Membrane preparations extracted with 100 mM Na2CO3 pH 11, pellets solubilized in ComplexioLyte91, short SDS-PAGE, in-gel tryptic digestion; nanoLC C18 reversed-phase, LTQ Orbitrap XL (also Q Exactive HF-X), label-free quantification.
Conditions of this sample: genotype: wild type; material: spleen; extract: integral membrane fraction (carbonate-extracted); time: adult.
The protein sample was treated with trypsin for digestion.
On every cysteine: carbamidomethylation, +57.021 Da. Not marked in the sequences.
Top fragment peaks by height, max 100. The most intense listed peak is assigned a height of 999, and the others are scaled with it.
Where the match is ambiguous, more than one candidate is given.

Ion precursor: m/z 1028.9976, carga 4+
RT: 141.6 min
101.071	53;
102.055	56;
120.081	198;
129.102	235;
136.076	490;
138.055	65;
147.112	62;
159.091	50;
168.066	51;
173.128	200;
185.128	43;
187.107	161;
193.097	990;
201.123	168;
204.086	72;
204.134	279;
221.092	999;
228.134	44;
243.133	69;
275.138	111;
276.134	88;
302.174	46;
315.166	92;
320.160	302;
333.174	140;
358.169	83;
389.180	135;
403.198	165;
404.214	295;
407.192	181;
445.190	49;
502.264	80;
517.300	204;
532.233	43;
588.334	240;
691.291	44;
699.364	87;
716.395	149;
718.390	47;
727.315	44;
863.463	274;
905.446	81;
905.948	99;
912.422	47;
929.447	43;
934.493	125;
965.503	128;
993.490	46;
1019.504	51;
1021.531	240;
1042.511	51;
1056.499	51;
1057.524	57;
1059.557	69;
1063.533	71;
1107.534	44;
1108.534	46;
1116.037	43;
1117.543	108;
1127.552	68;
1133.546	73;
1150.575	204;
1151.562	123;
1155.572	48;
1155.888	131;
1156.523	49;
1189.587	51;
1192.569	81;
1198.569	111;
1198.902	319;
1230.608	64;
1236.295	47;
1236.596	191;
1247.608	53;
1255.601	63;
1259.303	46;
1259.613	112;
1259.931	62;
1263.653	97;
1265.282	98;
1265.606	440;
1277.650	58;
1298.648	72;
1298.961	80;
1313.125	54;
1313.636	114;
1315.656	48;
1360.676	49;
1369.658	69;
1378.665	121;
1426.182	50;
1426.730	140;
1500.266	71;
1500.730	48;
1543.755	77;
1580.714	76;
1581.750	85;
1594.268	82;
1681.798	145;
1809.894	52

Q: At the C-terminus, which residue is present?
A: Lysine, symbol K.

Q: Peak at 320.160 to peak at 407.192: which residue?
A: Measured gap 87.032 versus residue mass 87.032: a match to serine (S).

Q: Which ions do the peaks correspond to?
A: 101.071: Q immonium, 102.055: E immonium, 120.081: F immonium, 129.102: y1-H2O, 136.076: Y immonium, 147.112: y1, 173.128: int. SL-CO, 185.128: int. AL, 187.107: y2-NH3, 193.097: a2, 201.123: int. SL, 204.134: y2, 221.092: b2, 228.134: int. NI, 243.133: int. LE, 276.134: int. FQ, 315.166: y3-H2O, 320.160: b3, 333.174: y3, 389.180: b4-H2O, 404.214: y4, 407.192: b4, 445.190: int. SLED, 502.264: b5-H2O, 517.300: y5, 588.334: y6, 699.364: y7-NH3, 716.395: y7, 863.463: y8, 905.446: y17++, 905.948: y17++ 13C, 912.422: b24+++, 934.493: y9, 1021.531: y10, 1133.546: y11-NH3, 1150.575: y11, 1155.572: y31+++, 1198.569: y32+++, 1198.902: y32+++ 13C, 1255.601: y23++, 1263.653: y12, 1265.282: y34+++, 1313.125: y24++, 1313.636: y24++ 13C, 1360.676: y13-H2O, 1369.658: y25++, 1378.665: y13, 1581.750: b28-NH3++, 1681.798: y16, 1809.894: y17

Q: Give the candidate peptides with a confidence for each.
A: GYVSLEDYTSFLIDKESENIKTSDDIESAFQALAEGK, probability 99%